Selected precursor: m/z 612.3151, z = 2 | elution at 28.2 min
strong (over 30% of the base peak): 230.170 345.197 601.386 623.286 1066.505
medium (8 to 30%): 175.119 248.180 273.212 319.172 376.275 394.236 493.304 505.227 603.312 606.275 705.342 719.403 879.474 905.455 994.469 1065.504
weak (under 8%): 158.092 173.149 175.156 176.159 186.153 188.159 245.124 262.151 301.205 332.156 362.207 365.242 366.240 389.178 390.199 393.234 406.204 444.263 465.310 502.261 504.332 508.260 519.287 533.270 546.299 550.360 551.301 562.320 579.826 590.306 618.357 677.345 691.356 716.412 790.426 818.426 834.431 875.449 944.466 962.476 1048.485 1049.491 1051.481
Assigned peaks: 175.119 (y1+ +R); 262.151 (y2+ +S); 406.204 (y4+ +GS); 519.287 (y5+ +L); 618.357 (y6+ +V); 719.403 (y7+ +T); 834.431 (y8+ +D); 390.199 (b1+ +(tmt)-C(cam)); 505.227 (b2+ +D); 606.275 (b3+ +T); 705.342 (b4+ +V); 818.426 (b5+ +L); 875.449 (b6+ +G); 962.476 (b7+ +S); 158.092 (y1-NH3+); 245.124 (y2-NH3+); 332.156 (y3-NH3+); 389.178 (y4-NH3+); 502.261 (y5-NH3+); 944.466 (b7-H2O+); 362.207 (a1+); 677.345 (a4+); 603.312 (parent-H2O++); 230.170 (intact tag)
Match: (tmt)-C(cam)DTVLGSSR
Posterior probability: 99%
Other contenders: none in contention
Chemical formula: C46[13C]4H87N14[15N]O18S
Calculated monoisotopic mass: 1222.6179 Da
Precursor error: -1.8 ppm
Intensity explained: 33%
Backbone bonds with an ion: 8 of 8
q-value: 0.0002
Observed mass: 1222.616 Da
Residues whose order the peaks leave open: none

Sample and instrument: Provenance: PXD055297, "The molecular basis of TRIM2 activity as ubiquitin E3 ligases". The study's record names Homo sapiens and Mus musculus. Experimental condition: method: TMT isobaric labelling, high pH reversed-phase fractionation, nanoLC-MS/MS DDA; fraction: fraction 7. Protein digestion was performed with trypsin. Fragmentation method: HCD.